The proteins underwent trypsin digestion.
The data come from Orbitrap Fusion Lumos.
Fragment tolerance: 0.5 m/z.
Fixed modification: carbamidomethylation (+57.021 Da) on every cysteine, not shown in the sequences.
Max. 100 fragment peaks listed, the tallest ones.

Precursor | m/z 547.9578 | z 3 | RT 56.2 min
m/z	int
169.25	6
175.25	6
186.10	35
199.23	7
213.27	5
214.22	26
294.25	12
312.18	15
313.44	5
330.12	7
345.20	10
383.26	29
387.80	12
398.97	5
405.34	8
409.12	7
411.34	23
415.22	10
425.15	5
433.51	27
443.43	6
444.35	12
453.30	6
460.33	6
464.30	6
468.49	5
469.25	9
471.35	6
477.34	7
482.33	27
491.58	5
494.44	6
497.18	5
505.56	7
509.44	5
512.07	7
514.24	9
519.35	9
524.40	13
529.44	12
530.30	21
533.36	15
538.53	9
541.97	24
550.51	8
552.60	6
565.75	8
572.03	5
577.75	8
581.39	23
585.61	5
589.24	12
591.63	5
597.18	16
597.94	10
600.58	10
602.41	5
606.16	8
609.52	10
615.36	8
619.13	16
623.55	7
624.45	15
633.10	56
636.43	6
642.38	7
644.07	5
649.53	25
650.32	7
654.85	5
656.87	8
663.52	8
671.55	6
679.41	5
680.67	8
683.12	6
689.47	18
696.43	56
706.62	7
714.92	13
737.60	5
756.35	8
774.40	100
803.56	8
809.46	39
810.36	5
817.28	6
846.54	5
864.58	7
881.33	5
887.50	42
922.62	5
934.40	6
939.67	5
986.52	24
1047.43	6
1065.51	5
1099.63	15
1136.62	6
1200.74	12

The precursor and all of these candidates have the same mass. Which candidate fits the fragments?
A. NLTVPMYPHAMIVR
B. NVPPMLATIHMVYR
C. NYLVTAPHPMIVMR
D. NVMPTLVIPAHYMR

Best fit: D
b and y ion matches: 4 for A, 6 for B, 7 for C and 16 for D.

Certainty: 0.99
Identified fragments:
175.25	y1
186.10	a2
214.22	b2
345.20	b3
387.80	y6++
433.51	y11+++
444.35	y7++
469.25	y3
550.51	y9++
589.24	y4-NH3
606.16	y4
649.53	y11++
714.92	y12++
756.35	y6-H2O
774.40	y6
887.50	y7
986.52	y8
1099.63	y9
1200.74	y10